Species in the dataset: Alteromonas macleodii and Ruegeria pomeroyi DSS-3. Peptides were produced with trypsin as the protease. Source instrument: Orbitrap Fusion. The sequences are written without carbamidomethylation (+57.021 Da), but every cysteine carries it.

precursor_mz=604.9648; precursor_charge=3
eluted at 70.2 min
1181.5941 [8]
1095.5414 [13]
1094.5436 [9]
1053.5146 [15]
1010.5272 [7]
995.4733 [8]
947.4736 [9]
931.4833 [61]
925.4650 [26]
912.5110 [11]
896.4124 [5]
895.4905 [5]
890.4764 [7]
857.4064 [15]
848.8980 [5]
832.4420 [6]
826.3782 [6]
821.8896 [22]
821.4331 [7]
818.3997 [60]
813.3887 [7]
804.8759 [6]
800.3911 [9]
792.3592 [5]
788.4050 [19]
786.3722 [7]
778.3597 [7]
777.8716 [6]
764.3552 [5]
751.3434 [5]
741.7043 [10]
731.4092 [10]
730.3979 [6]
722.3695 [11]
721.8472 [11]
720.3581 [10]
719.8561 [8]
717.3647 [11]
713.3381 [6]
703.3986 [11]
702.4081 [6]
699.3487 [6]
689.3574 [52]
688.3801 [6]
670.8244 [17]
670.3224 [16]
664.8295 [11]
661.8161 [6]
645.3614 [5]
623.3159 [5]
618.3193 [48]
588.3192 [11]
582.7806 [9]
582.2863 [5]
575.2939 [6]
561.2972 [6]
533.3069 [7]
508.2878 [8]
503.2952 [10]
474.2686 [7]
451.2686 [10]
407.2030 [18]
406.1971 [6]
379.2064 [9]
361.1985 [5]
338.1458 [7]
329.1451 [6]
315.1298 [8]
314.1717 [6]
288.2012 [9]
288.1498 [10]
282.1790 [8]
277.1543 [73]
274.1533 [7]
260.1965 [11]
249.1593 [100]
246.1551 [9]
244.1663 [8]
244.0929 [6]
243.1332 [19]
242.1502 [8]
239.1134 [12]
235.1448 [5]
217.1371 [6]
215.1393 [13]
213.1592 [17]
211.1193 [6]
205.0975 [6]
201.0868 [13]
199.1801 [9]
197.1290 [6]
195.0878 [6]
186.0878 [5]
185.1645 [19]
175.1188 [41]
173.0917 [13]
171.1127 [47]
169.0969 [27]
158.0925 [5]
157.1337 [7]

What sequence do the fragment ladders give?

Precursor neutral mass is 1811.873 Da (m/z 604.9648, charge state 3+).

y-ion ladder, read starting at the C-terminus, from H2O plus a proton (19.018):
y1 175.1188: +156.1010 = R
y2 288.2012: +113.0824 = L/I
y3 451.2686: +163.0674 = Y
y4 588.3192: +137.0506 = H
y5 717.3647: +129.0455 = E
y6 788.4050: +71.0403 = A
y7 925.4650: +137.0600 = H
y8 1053.5146: +128.0496 = Q
End of the y ladder to MH+: 759.37 = residues left unassigned

b ladder, starting at 1.007 for a proton, read from the N-terminus:
b2 171.1127: +170.1054 = a gap that could be A + V, or G + L/I
b3 242.1502: +71.0375 = A

Between the cleavages of b 242.1502 and y 1053.5146, by the precursor mass: 518.22 = residues left unassigned

So far the sequence reads [170.1054 Da]A[518.22 Da]QHAEHYLR, with masses in place of the unread parts. Any L could be I.

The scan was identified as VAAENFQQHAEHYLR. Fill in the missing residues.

VA accounts for the 170.1054 gap (calc. 170.106).
ENFQ accounts for the 518.22 gap (calc. 518.213).
Its calculated mass is 1811.870 Da, and the precursor gives 1811.873.

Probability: 99%
Interpreted peaks:
- y(1)-17, 158.0925
- b(2), 171.1127
- y(1), 175.1188
- b(3), 242.1502
- y(2), 288.2012
- int(AEN), 315.1298
- int(HAE), 338.1458
- y(3), 451.2686
- y(9)-18^2+, 582.2863
- y(9)-17^2+, 582.7806
- y(4), 588.3192
- y(10)^2+, 664.8295
- y(5)-18, 699.3487
- y(11)-17^2+, 713.3381
- y(5), 717.3647
- y(11)^2+, 721.8472
- y(12)^2+, 786.3722
- y(6), 788.4050
- y(13)^2+, 821.8896
- y(14)-17^2+, 848.8980
- y(14)^2+, 857.4064
- y(7), 925.4650
- y(8), 1053.5146
- y(9), 1181.5941